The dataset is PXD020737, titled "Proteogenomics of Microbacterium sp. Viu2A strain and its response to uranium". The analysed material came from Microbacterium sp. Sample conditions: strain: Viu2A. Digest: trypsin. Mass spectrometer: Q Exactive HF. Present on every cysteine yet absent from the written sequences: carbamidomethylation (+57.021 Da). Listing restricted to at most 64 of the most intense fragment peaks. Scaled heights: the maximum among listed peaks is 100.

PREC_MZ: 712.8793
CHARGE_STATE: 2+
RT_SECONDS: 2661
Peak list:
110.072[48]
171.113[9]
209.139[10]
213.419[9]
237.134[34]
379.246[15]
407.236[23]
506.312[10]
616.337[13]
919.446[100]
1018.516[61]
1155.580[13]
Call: GLVHVSTDQEALR (prob. 90%)
Modifications: none; Intensity explained: 97%; Protein: Tyrosine--tRNA ligase (tyrS, A0AAD3ZYT3); Order not fixed by the main ion series: G1-L2, S6-D8, Q9-R13
Ions assigned: 616.34 [y5]; 919.45 [y8]; 1018.52 [y9]; 1155.58 [y10]; 171.11 [b2]; 407.24 [b4]; 506.31 [b5]; 379.25 [a4]; 209.14 [internal-VH-CO]; 237.13 [internal-VH]; 110.07 [immonium H]